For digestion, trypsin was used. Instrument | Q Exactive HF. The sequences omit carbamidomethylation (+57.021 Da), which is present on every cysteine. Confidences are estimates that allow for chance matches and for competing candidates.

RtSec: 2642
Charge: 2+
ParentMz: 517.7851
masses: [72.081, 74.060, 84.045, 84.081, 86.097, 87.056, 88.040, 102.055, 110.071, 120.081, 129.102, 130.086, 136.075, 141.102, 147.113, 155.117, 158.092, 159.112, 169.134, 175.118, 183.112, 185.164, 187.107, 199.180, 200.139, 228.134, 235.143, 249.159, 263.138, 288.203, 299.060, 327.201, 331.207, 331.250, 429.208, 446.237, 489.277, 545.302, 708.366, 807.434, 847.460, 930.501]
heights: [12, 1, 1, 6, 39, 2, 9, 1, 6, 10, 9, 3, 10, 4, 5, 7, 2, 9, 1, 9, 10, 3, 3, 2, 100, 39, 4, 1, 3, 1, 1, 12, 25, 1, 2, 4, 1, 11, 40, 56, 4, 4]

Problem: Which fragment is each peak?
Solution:
200.139 a2
807.434 y7
708.366 y6
228.134 b2
86.097 immonium L/I
331.207 y3
72.081 immonium V
327.201 b3
545.302 y5
136.075 immonium Y
175.118 y1
88.040 immonium D
446.237 y4
235.143 internal VY-28
263.138 internal VY
87.056 a1
158.092 y1-17
429.208 y4-17

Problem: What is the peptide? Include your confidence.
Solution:
1) NIVYVDGVR: confident

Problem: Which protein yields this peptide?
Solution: acetyl-CoA C-acyltransferase (100115579, A0A7M7GBC1), residues 46 to 54.